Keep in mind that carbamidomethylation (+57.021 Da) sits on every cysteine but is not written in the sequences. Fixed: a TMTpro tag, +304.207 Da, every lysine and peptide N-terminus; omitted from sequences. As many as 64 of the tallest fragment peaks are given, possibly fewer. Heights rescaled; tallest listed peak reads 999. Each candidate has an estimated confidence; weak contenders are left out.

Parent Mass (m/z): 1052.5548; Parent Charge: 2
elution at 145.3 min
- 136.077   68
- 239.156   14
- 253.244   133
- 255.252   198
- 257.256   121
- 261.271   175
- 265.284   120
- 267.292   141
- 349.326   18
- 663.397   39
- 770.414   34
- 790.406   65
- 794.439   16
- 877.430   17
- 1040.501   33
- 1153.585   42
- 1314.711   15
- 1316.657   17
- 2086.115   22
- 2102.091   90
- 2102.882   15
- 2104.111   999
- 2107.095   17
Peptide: CPLDPYFIMPDK
ID confidence: 0.90
PTMs: only the fixed ones
Bond coverage: 3 of 11
Explained peaks:
- 136.077   68 "Imm-Y"
- 239.156   14 "none"
- 253.244   133 "none"
- 255.252   198 "none"
- 257.256   121 "none"
- 261.271   175 "none"
- 265.284   120 "none"
- 267.292   141 "none"
- 349.326   18 "none"
- 663.397   39 "y3"
- 770.414   34 "none"
- 790.406   65 "b4"
- 794.439   16 "y4"
- 877.430   17 "none"
- 1040.501   33 "none"
- 1153.585   42 "none"
- 1314.711   15 "y8"
- 1316.657   17 "none"
- 2086.115   22 "none"
- 2102.091   90 "none"
- 2102.882   15 "none"
- 2104.111   999 "p"
- 2107.095   17 "none"

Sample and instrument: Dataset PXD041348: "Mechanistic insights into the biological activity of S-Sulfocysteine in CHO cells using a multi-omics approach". Origin (species): Cricetulus griseus. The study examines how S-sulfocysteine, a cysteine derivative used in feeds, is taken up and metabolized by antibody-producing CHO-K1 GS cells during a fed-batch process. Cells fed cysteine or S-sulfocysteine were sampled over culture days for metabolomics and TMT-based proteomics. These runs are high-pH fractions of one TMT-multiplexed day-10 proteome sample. Sample details: run type: fraction series; strain: CHO-K1 GS; material: cells; extract: tryptic peptides, high pH reversed-phase fraction; fraction: fraction 3. Digestion protease: trypsin. Acquisition instrument: timsTOF Pro.